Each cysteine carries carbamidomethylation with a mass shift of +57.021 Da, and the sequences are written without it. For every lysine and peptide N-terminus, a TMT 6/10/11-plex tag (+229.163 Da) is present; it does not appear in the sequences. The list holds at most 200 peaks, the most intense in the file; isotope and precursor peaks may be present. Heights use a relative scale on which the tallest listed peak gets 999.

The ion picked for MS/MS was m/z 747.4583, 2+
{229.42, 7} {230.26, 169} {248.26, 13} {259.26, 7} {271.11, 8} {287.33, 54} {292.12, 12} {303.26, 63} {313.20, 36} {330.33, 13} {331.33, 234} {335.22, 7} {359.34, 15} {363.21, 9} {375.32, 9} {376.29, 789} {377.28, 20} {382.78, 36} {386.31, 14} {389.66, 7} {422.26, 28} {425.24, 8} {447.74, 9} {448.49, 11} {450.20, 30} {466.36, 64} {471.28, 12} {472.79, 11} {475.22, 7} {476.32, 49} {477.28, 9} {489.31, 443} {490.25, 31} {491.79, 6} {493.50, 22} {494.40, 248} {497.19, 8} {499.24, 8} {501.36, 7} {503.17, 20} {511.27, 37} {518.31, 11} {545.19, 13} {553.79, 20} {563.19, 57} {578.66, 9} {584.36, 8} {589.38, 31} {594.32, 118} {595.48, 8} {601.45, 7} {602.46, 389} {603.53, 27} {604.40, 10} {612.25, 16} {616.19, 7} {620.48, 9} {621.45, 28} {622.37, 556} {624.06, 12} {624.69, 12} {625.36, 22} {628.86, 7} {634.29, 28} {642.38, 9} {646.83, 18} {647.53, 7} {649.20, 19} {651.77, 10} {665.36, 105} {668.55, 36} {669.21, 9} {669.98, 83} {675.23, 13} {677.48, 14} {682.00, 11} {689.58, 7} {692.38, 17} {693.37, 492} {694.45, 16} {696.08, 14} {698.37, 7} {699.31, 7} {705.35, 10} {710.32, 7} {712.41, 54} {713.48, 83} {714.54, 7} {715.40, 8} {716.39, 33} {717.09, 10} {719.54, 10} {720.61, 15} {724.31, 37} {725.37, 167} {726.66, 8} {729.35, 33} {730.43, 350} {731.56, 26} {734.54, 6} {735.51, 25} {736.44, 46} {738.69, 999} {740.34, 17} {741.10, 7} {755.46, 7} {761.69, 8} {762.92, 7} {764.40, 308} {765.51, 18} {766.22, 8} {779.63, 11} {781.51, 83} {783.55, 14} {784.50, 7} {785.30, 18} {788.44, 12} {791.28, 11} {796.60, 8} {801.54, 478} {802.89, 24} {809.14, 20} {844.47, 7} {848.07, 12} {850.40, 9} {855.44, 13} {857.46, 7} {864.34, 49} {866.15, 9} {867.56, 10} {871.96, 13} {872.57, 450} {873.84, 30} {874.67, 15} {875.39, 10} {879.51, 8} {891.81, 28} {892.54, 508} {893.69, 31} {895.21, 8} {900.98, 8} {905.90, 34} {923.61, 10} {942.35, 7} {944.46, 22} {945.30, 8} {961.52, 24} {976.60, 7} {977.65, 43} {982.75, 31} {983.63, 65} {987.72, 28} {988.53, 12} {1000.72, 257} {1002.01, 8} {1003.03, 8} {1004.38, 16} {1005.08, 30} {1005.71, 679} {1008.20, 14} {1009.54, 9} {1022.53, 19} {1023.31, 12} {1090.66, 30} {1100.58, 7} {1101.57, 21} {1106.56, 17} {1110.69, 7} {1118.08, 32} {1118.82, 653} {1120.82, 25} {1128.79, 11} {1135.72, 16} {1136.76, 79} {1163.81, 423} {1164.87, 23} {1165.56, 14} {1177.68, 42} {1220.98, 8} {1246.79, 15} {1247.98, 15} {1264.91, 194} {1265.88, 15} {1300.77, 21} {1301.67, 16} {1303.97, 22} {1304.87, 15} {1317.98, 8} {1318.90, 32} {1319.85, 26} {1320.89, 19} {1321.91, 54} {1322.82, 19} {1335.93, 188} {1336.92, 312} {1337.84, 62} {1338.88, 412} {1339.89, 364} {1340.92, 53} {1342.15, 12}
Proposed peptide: TYQAAQLIK (99%)
Precursor error: +0.1 ppm
Matched intensity: 66%
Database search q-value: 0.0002
Residues whose order the peaks leave open: none
Fragment assignments:
- precursor-H2O++, 738.69
- y1+, 376.29
- b7+, 1005.71
- b8+, 1118.82
- b3+, 622.37
- b6+, 892.54
- b4+, 693.37
- y5+, 801.54
- y6+, 872.57
- y2+, 489.31
- y8+, 1163.81
- y3+, 602.46
- y4+, 730.43
- b5+, 764.40
- y7+, 1000.72
- b2+, 494.40
- b1+, 331.33
- a3+, 594.32
- a4+, 665.36
- y4-NH3+, 713.48
- y7-NH3+, 983.63
- a2+, 466.36
- a1+, 303.26
- b2-H2O+, 476.32
- a5+, 736.44
- b6+ M+1, 893.69
- y2+ M+1, 490.25
- a8+, 1090.66
- y3+ M+1, 603.53
- y4+ M+1, 731.56
- y8+ M+1, 1164.87
- b8-NH3+, 1101.57
- y1+ M+1, 377.28
- b5+ M+1, 765.51
- b4+ M+1, 694.45
- b2-H2O+ M+1, 477.28
- y4-NH3+ M+1, 714.54

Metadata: Taxonomy: Paratrimastix pyriformis. Conditions of this sample: material: cells; tmt channels: differential centrifugation subcellular fractions (LOPIT). The digesting enzyme was trypsin. Setup: Orbitrap Fusion, CID. Fragments were measured at unit resolution, so match them within 0.5 m/z.